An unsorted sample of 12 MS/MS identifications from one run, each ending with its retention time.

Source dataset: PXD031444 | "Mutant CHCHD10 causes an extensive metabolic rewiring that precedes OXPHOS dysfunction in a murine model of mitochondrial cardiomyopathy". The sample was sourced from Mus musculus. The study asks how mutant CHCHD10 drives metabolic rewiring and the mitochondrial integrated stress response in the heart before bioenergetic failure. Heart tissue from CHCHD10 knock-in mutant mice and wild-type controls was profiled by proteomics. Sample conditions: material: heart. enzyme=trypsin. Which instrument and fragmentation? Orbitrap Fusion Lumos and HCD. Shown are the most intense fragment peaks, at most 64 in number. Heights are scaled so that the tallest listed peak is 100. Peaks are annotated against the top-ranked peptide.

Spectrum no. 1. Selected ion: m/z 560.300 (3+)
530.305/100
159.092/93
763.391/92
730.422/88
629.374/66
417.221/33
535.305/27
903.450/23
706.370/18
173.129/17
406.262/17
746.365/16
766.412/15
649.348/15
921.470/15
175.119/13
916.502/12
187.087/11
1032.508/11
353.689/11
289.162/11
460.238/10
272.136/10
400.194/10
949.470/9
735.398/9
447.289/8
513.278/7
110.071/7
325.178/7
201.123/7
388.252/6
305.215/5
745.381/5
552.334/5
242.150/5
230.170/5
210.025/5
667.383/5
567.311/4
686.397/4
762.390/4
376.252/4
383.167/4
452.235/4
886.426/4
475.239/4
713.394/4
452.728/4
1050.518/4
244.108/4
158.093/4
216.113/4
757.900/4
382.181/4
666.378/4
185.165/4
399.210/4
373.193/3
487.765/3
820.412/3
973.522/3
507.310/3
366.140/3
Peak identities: y1 +R (175.119) | y2 +N (289.162) | y3 +Q (417.221) | y4 +I (530.305) | y5 +V (629.374) | y6 +T (730.422) | y7 +W (916.502) | y8 +G (973.522) | b1 +(tmtpro)-T (406.262) | b2 +E (535.305) | b3 +N (649.348) | b4 +G (706.370) | b5 +G (763.391) | b6 +W (949.470) | b7 +T (1050.518) | y1-NH3 (158.093) | y2-NH3 (272.136) | y3-H2O (399.210) | y3-NH3 (400.194) | y4-NH3 (513.278) | y6-NH3 (713.394) | b5-H2O (745.381) | b5-NH3 (746.365) | b7-H2O (1032.508) | a2 (507.310) | a5 (735.398) | a6 (921.470) | int TV-CO (173.129) | int TV (201.123) | int GW-CO (216.113) | int IQ (242.150) | int GW (244.108) | W immonium (159.092) | intact tag (305.215)
Shortlist:
- (tmtpro)-TENGGWTVIQNR: firm
RT (min): 44.7

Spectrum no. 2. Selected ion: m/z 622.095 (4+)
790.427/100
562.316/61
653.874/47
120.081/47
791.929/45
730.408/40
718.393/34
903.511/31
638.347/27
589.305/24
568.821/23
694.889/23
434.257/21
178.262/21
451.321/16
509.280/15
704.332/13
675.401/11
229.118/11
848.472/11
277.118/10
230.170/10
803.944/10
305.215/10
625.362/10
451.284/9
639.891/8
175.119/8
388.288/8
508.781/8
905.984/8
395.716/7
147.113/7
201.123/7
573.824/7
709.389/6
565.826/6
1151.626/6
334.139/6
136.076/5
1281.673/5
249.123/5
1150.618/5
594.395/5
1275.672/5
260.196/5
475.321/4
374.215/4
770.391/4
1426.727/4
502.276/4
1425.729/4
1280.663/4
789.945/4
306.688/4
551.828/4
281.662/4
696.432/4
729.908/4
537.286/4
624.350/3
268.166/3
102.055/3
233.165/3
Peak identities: y1 +R (175.119) | y3 +AQ (374.215) | y4 +Q (502.276) | y5 +S (589.305) | y6 +D (704.332) | y7++ +K(tmtpro) (568.821) | y8++ +I (625.362) | y9++ +G (653.874) | y10++ +E (718.393) | y11++ +F (791.929) | y12++ +I (848.472) | y13++ +D (905.984) | b1 +(tmtpro)-E (434.257) | b2 +Q (562.316) | b3 +I (675.401) | b4 +D (790.427) | b5 +I (903.511) | y10-H2O++ (709.389) | int ID-CO (201.123) | int ID (229.118) | int FE-CO (249.123) | int FE (277.118) | int FEG (334.139) | E immonium (102.055) | F immonium (120.081) | intact tag (305.215)
Shortlist:
- (tmtpro)-EQIDIFEGIK(tmtpro)DSQAQR: firm
RT (min): 71.8

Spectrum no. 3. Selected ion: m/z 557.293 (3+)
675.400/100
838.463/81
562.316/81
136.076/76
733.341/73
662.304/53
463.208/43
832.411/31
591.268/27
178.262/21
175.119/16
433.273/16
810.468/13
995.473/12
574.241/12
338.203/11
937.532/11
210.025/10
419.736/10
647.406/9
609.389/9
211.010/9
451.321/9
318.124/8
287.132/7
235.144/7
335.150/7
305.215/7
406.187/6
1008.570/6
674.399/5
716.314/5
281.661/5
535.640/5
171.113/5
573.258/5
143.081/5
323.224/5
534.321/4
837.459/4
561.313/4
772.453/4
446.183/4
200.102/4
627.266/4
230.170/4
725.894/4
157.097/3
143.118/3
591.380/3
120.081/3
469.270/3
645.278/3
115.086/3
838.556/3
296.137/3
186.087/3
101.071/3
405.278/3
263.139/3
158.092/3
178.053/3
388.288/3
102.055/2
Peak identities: y1 +R (175.119) | y2 +C(cam) (335.150) | y3 +A (406.187) | y4 +G (463.208) | y5 +Q (591.268) | y5++ (296.137) | y6 +A (662.304) | y7 +A (733.341) | y8 +V (832.411) | y9 +Y (995.473) | b1 +(tmtpro)-Q (433.273) | b2 +E (562.316) | b3 +L (675.400) | b4 +Y (838.463) | b5 +V (937.532) | b6 +A (1008.570) | y1-NH3 (158.092) | y2-NH3 (318.124) | y4-NH3 (446.183) | y5-NH3 (574.241) | y6-NH3 (645.278) | y7-NH3 (716.314) | a1 (405.278) | a2 (534.321) | a3 (647.406) | a4 (810.468) | int AA-CO (115.086) | int AA (143.081) | int VA-CO (143.118) | int VA (171.113) | int QG (186.087) | int AQ (200.102) | int YV-CO (235.144) | int YV (263.139) | Q immonium (101.071) | E immonium (102.055) | Y immonium (136.076) | intact tag (305.215)
Shortlist:
- (tmtpro)-QELYVAAQGAC(cam)R: firm
RT (min): 40.6

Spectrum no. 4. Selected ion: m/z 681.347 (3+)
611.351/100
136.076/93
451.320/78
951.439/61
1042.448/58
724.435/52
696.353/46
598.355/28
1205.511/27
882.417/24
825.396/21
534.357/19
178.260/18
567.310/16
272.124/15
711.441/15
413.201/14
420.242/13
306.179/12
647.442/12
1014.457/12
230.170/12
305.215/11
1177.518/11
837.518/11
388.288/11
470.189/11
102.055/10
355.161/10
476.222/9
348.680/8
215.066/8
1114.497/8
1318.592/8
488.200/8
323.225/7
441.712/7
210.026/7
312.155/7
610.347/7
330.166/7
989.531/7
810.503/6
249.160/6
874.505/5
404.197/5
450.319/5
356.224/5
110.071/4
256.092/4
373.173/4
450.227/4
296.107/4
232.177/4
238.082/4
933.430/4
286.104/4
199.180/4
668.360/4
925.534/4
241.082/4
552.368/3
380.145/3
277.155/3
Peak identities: y1 +K(tmtpro) (451.320) | y2 +C(cam) (611.351) | y2++ (306.179) | y3 +L (724.435) | y4 +L (837.518) | b1 +(tmtpro)-D (420.242) | b2 +F (567.310) | b3 +E (696.353) | b4 +E (825.396) | b5 +G (882.417) | b6 +C(cam) (1042.448) | b7 +Y (1205.511) | b8 +L (1318.592) | a3 (668.360) | a6 (1014.457) | a7 (1177.518) | int YL-CO (249.160) | int YL (277.155) | E immonium (102.055) | Y immonium (136.076) | intact tag (305.215)
Shortlist:
- (tmtpro)-DFEEGC(cam)YLLC(cam)K(tmtpro): firm
RT (min): 72.4

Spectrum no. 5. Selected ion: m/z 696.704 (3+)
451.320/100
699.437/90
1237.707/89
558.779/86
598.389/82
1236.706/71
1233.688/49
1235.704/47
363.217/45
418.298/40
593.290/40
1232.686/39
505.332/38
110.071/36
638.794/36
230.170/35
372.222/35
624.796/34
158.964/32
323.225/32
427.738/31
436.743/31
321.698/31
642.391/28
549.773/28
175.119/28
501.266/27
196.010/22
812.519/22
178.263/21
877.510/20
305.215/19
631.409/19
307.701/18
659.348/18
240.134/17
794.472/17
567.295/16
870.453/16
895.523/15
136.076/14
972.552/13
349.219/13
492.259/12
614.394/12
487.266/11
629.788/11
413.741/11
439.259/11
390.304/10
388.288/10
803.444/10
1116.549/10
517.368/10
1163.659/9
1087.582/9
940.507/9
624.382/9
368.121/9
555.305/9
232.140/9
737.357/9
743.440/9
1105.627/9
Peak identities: y1 +K(tmtpro) (451.320) | y2 +F (598.389) | y3 +T (699.437) | y4 +L (812.519) | y5 +C(cam) (972.552) | y6 +D (1087.582) | b1 +(tmtpro)-I (418.298) | b2 +S (505.332) | b3 +H (642.391) | b3++ (321.698) | b4 +T (743.440) | b4++ (372.222) | b5++ +E (436.743) | b6++ +E (501.266) | b7 +D (1116.549) | b7++ (558.779) | b8++ +C(cam) (638.794) | b3-H2O (624.382) | b4-H2O++ (363.217) | b5-H2O++ (427.738) | b6-H2O++ (492.259) | b7-H2O++ (549.773) | b8-H2O++ (629.788) | a1 (390.304) | a3 (614.394) | H immonium (110.071) | intact tag (305.215)
Shortlist:
- (tmtpro)-ISHTEEDC(cam)LTFK(tmtpro): firm
RT (min): 50.9

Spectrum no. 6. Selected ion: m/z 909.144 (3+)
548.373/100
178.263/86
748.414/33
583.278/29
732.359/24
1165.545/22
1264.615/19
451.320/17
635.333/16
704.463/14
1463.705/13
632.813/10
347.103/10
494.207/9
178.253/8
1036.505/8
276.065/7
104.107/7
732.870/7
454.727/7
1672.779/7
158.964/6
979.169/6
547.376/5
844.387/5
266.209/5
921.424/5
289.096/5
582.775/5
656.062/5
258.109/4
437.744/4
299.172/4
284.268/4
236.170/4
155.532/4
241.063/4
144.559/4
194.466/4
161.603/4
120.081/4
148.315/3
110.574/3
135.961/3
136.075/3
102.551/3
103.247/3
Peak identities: y1 +K(tmtpro) (451.320) | y2 +P (548.373) | y4 +GV (704.463) | b3 +(tmtpro)-NSE (635.333) | b4 +I (748.414) | b6 +C(cam)Q (1036.505) | b7 +E (1165.545) | b8 +V (1264.615) | b10 +QA (1463.705) | int QE (258.109) | int C(cam)D (276.065) | int C(cam)Q (289.096) | int VQA (299.172) | int C(cam)DA (347.103)
Shortlist:
- (tmtpro)-NSEIC(cam)QEVQAVC(cam)DALGVPK(tmtpro): firm
RT (min): 99.7

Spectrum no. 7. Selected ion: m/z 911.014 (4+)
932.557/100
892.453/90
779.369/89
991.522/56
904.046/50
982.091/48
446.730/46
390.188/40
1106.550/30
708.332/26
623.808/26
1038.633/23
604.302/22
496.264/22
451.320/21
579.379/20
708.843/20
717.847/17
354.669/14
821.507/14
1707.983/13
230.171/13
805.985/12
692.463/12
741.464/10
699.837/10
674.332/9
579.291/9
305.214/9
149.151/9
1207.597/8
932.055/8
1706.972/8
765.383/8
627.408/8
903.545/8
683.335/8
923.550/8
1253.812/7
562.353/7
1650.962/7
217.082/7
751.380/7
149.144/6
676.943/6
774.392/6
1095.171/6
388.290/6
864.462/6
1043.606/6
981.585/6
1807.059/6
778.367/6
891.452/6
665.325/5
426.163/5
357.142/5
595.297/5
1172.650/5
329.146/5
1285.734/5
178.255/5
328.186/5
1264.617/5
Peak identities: y1 +K(tmtpro) (451.320) | y2 +Q (579.379) | y3 +L (692.463) | y4 +E (821.507) | y5 +K(tmtpro) (1253.812) | y5++ (627.408) | y6++ +V (676.943) | y7++ +E (741.464) | y8++ +E (805.985) | y10++ +PV (904.046) | y11++ +G (932.557) | y12++ +V (982.091) | y13++ +L (1038.633) | y14++ +L (1095.171) | b3 +(tmtpro)-GGC(cam) (579.291) | b4 +E (708.332) | b5 +A (779.369) | b6 +I (892.453) | b7 +V (991.522) | b8 +D (1106.550) | b9 +T (1207.597) | b10 +G (1264.617) | y2-NH3 (562.353) | y11-H2O++ (923.550) | a6 (864.462) | int DT (217.082) | int IVD (328.186) | intact tag (305.214)
Shortlist:
- (tmtpro)-GGC(cam)EAIVDTGTSLLVGPVEEVK(tmtpro)ELQK(tmtpro): firm
RT (min): 105.7

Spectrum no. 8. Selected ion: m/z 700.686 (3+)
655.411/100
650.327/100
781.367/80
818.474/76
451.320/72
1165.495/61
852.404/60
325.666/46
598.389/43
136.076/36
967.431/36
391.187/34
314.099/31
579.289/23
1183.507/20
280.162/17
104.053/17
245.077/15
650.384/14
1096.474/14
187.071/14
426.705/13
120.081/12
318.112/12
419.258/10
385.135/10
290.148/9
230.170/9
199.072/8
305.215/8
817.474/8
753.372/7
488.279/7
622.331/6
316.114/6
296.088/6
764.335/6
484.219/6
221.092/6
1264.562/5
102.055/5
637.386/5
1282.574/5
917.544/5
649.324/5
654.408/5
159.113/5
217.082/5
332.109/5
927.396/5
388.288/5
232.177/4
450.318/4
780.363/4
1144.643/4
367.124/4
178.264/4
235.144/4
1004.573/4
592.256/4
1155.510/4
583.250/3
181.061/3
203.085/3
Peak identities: y1 +K(tmtpro) (451.320) | y2 +F (598.389) | y3 +G (655.411) | y4 +Y (818.474) | y5 +V (917.544) | y6 +S (1004.573) | b1 +(tmtpro)-N (419.258) | b2 +C(cam) (579.289) | b3 +A (650.327) | b4 +M (781.367) | b5 +A (852.404) | b6 +D (967.431) | b7 +E (1096.474) | b8 +S (1183.507) | b9 +V (1282.574) | b4-NH3 (764.335) | b8-H2O (1165.495) | b9-H2O (1264.562) | a3 (622.331) | a4 (753.372) | a8 (1155.510) | int AD (187.071) | int ES-H2O (199.072) | int AM (203.085) | int ES (217.082) | int YG (221.092) | int DE (245.077) | int DES-H2O (314.099) | int ADE (316.114) | int MAD (318.112) | int DES (332.109) | E immonium (102.055) | M immonium (104.053) | F immonium (120.081) | Y immonium (136.076) | intact tag (305.215)
Shortlist:
- (tmtpro)-NC(cam)AMADESVYGFK(tmtpro): firm
RT (min): 60.2

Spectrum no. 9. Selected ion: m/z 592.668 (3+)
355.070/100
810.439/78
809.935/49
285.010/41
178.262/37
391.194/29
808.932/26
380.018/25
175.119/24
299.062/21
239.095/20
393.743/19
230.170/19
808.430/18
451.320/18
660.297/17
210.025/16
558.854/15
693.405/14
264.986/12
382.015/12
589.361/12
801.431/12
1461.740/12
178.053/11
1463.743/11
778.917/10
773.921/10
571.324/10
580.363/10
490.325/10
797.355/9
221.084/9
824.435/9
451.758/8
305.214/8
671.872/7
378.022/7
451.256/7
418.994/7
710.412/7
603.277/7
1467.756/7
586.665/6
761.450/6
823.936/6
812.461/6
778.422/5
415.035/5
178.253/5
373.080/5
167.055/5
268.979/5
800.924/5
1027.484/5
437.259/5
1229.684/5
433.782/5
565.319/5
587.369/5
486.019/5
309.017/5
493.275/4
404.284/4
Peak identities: y1 +R (175.119) | y3 +SE (391.194) | y5 +PD (603.277) | y6 +G (660.297) | y7 +H (797.355) | y9++ +K(tmtpro)L (671.872) | b2++ +(tmtpro)-EK(tmtpro) (433.782) | b3++ +L (490.325) | b4++ +H (558.854) | b5++ +G (587.369) | b7++ +PD (693.405) | precursor-H2O+++ (586.665) | intact tag (305.214)
Shortlist:
- (tmtpro)-EK(tmtpro)LHGPDSER: firm
RT (min): 16.2

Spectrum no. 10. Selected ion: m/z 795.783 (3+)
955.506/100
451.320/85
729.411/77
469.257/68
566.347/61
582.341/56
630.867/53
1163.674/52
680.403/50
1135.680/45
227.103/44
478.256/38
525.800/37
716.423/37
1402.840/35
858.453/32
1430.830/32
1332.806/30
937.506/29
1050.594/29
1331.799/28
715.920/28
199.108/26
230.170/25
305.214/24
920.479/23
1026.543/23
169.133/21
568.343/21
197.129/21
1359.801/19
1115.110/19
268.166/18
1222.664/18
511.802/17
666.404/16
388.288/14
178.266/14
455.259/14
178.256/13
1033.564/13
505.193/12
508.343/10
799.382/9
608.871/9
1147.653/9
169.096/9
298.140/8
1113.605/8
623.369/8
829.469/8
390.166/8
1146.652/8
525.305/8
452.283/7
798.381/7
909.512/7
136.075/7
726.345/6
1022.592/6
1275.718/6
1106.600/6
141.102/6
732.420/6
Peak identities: y1 +K(tmtpro) (451.320) | y2 +D (566.347) | y3 +Y (729.411) | y4 +E (858.453) | y5 +P (955.506) | y5++ (478.256) | y6 +A (1026.543) | y8 +PV (1222.664) | b1 +(tmtpro)-F (452.283) | b5 (937.506) | b5++ (469.257) | b6 +I (1050.594) | b6++ (525.800) | b7 +I (1163.674) | b7++ (582.341) | b8++ +P (630.867) | b9 +V (1359.801) | b9++ (680.403) | b10 +A (1430.830) | b10++ (715.920) | b5-NH3 (920.479) | b6-NH3 (1033.564) | b7-NH3 (1146.652) | a5 (909.512) | a6 (1022.592) | a7 (1135.680) | a9 (1331.799) | a10 (1402.840) | int AP-CO (141.102) | int AP (169.096) | int PV-CO (169.133) | int PV (197.129) | int PE-CO (199.108) | int PE (227.103) | int PVA (268.166) | int APE (298.140) | int PEY (390.166) | int PEYD (505.193) | Y immonium (136.075) | intact tag (305.214) | b10++ M+1 (716.423) | b7-NH3 M+1 (1147.653) | a9 M+1 (1332.806)
Shortlist:
- (tmtpro)-FAREEIIPVAPEYDK(tmtpro): firm
RT (min): 67.8

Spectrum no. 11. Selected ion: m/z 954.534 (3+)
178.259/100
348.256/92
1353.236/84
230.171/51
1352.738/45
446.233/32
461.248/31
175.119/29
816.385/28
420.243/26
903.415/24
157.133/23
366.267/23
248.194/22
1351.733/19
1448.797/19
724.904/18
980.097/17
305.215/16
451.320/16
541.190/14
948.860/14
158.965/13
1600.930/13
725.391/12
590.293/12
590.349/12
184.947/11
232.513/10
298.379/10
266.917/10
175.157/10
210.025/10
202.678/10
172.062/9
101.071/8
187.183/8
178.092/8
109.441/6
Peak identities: y1 +R (175.119) | y4 +SQA (461.248) | y5 +E (590.293) | y7 +PE (816.385) | y8 +S (903.415) | y10 +K(tmtpro)L (1448.797) | y10++ (724.904) | b1 +(tmtpro)-D (420.243) | b3 +VA (590.349) | b9++ (980.097) | precursor-NH3+++ (948.860) | Q immonium (101.071) | intact tag (305.215)
Shortlist:
- (tmtpro)-DVAK(tmtpro)EFDK(tmtpro)LSPEESQAR: firm
RT (min): 56.4

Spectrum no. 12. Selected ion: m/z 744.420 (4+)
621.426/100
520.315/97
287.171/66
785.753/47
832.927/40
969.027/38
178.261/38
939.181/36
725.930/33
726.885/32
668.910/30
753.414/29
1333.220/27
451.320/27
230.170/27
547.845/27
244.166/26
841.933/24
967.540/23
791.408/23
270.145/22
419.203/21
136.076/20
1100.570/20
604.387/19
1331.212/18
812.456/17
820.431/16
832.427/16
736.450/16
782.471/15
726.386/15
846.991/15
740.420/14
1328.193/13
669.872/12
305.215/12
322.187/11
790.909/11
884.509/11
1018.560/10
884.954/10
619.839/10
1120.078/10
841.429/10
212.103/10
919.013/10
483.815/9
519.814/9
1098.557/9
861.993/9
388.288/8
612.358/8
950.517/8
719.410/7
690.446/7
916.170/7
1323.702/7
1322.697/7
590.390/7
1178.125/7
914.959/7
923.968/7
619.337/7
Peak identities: y1 +K(tmtpro) (451.320) | y3 +GL (621.426) | b4++ (483.815) | b5++ +Q (547.845) | b6++ +I (604.387) | b7++ +E (668.910) | b8++ +N (725.930) | b9++ +I (782.471) | b10++ +E (846.991) | b12++ +ED (969.027) | int DFR (419.203) | intact tag (305.215)
Shortlist:
- (tmtpro)-K(tmtpro)AGTQIENIEEDFRNGLK(tmtpro): good
RT (min): 70.5